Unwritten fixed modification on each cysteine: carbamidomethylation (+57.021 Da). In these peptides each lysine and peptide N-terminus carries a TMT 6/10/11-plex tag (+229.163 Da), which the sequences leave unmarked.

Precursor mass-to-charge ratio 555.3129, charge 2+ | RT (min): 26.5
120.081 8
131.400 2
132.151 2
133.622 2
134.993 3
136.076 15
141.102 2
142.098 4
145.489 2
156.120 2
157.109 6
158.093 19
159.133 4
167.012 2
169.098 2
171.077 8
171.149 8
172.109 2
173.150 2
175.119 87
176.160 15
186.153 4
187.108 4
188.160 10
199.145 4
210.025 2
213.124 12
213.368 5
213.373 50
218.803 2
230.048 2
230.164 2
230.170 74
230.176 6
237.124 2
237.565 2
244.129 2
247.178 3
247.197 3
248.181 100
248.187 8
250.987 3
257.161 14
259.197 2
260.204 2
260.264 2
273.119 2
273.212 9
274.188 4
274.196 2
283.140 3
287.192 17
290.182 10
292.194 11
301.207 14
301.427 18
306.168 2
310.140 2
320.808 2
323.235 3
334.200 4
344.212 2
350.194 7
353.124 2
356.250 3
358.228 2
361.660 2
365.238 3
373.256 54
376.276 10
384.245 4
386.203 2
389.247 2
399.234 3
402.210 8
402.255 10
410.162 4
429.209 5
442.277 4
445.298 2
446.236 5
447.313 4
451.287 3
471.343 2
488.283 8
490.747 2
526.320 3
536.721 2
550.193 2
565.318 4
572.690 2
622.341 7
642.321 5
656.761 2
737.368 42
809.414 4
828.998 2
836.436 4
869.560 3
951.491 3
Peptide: ATYGN[+0.9840]VVR [99%]
Modified residues: deamidation on N5; Calculated mass: 1108.6080 Da; Error: +3.0 ppm; Explained intensity: 44%; Backbone bonds with an ion: 7 of 7; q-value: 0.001; Species: Mus musculus; Neutral mass: 1108.611 Da; Residues whose order the peaks leave open: none
Fragment assignments:
175.12,y1
274.19,y2
373.26,y3
488.28,y4
809.41,y7
301.21,b1
402.26,b2
565.32,b3
622.34,b4
737.37,b5
836.44,b6
157.11,y1-H2O
158.09,y1-NH3
257.16,y2-NH3
384.25,b2-H2O
273.21,a1
136.08,imm Y
230.17,intact tag

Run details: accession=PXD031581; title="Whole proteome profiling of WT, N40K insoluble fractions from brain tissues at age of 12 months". organism=Mus musculus. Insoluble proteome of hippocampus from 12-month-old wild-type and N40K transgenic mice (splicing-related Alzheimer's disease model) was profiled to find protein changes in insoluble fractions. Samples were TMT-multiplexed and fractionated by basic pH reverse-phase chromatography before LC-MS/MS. Conditions of this sample: run type: fraction series; material: hippocampus; time: 12 months of age; extract: RIPA-insoluble fraction (8 M urea, 2% SDS); tmt mix: wild type and N40K transgenic; fraction: 32. The protease used was trypsin. MS2 spectra: HCD, acquired on Q Exactive HF.